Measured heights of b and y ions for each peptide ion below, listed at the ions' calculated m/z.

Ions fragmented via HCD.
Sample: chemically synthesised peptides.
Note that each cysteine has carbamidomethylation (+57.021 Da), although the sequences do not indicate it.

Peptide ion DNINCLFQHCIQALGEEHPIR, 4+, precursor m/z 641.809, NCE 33
175.119: 17 <y1>;
230.077: 99 <b2>;
261.661: 7 <y4++>;
326.182: 3 <y5++>;
343.161: 8 <b3>;
385.256: 54 <y3>;
390.704: 2 <y6++>;
419.214: 24 <y7++>;
457.204: 3 <b4>;
475.756: 12 <y8++>;
511.275: 10 <y9++>;
520.596: 10 <y13+++>;
522.315: 31 <y4>;
575.304: 3 <y10++>;
612.305: 15 <y15+++>;
650.000: 8 <y16+++>;
651.357: 17 <y5>;
703.344: 8 <y17+++>;
711.862: 3 <y12++>;
779.053: 2 <y19+++>;
780.391: 40 <y13++>;
780.400: 40 <y6>;
837.421: 100 <y7>;
844.420: 3 <y14++>;
917.954: 16 <y15++>;
950.505: 25 <y8>;
974.497: 7 <y16++>;
1021.543: 34 <y9>;
1054.512: 3 <y17++>;
1149.601: 12 <y10>;
1262.685: 3 <y11>;
1422.716: 3 <y12>

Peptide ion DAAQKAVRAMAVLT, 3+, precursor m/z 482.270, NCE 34
120.066: 100 <y1>;
187.071: 33 <b2>;
233.150: 15 <y2>;
258.108: 18 <b3>;
381.221: 1 <y7++>;
386.167: 7 <b4>;
420.738: 5 <b8++>;
456.257: 14 <b9++>;
521.777: 16 <b10++>;
534.296: 1 <y5>;
557.295: 59 <b11++>;
585.299: 2 <b6>;
606.830: 23 <b12++>;
663.372: 2 <b13++>;
684.367: 1 <b7>;
840.469: 1 <b8>;
911.506: 1 <b9>;
1042.546: 1 <b10>;
1113.583: 5 <b11>;
1212.652: 1 <b12>

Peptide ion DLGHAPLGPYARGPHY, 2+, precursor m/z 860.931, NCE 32
229.118: 1 <b2>;
286.140: 1 <b3>;
319.140: 2 <y2>;
416.193: 2 <y3>;
423.199: 64 <b4>;
473.214: 3 <y4>;
494.236: 59 <b5>;
509.249: 2 <y9++>;
565.791: 1 <y10++>;
591.289: 3 <b6>;
614.317: 8 <y11++>;
624.828: 1 <b12++>;
629.315: 4 <y5>;
649.836: 6 <y12++>;
653.339: 1 <b13++>;
700.353: 3 <y6>;
704.373: 4 <b7>;
718.365: 5 <y13++>;
746.876: 5 <y14++>;
761.394: 4 <b8>;
770.394: 5 <b15++>;
803.418: 4 <y15++>;
863.416: 1 <y7>;
960.469: 11 <y8>;
1017.490: 17 <y9>;
1021.510: 1 <b10>;
1130.574: 5 <y10>;
1227.627: 100 <y11>;
1248.648: 1 <b12>;
1298.664: 20 <y12>

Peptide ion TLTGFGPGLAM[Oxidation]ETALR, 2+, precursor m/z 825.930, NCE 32
175.119: 19 <y1>;
215.139: 62 <b2>;
288.203: 9 <y2>;
316.187: 11 <b3>;
359.240: 11 <y3>;
373.208: 14 <b4>;
460.288: 20 <y4>;
460.747: 2 <y8++>;
489.258: 1 <y9++>;
520.277: 7 <b5>;
537.784: 100 <y10++>;
566.295: 56 <y11++>;
577.298: 4 <b6>;
589.330: 16 <y5>;
639.829: 9 <y12++>;
668.340: 3 <y13++>;
718.864: 6 <y14++>;
731.372: 1 <b8>;
736.366: 26 <y6>;
775.406: 1 <y15++>;
807.403: 66 <y7>;
920.487: 13 <y8>;
977.508: 17 <y9>;
1074.561: 73 <y10>;
1131.583: 89 <y11>;
1278.651: 14 <y12>;
1335.673: 19 <y13>;
1436.720: 16 <y14>

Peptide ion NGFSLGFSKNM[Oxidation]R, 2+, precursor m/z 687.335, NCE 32
172.072: 58 <b2>;
175.119: 45 <y1>;
319.140: 94 <b3>;
322.154: 13 <y2>;
406.172: 36 <b4>;
428.211: 28 <y7++>;
436.197: 22 <y3>;
484.753: 22 <y8++>;
528.269: 41 <y9++>;
601.803: 23 <y10++>;
630.314: 21 <y11++>;
651.324: 38 <y5>;
798.393: 21 <y6>;
855.414: 100 <y7>;
968.498: 42 <y8>;
1055.530: 60 <y9>

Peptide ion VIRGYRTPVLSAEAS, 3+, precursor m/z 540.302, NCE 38
106.050: 34 <y1>;
177.087: 18 <y2>;
213.160: 3 <b2>;
369.261: 4 <b3>;
373.227: 2 <b6++>;
423.751: 3 <b7++>;
521.811: 11 <b9++>;
577.283: 1 <y6>;
578.353: 14 <b10++>;
597.312: 6 <y11++>;
621.870: 28 <b11++>;
657.388: 36 <b12++>;
721.909: 100 <b13++>;
745.447: 1 <b6>;
757.428: 8 <b14++>;
874.452: 2 <y9>

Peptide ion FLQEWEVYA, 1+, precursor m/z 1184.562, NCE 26
253.118: 6 <y2>;
261.160: 13 <b2>;
352.187: 6 <y3>;
389.218: 49 <b3>;
518.261: 77 <b4>;
667.309: 8 <y5>;
704.340: 47 <b5>;
833.383: 100 <b6>;
932.451: 77 <b7>;
1095.515: 23 <b8>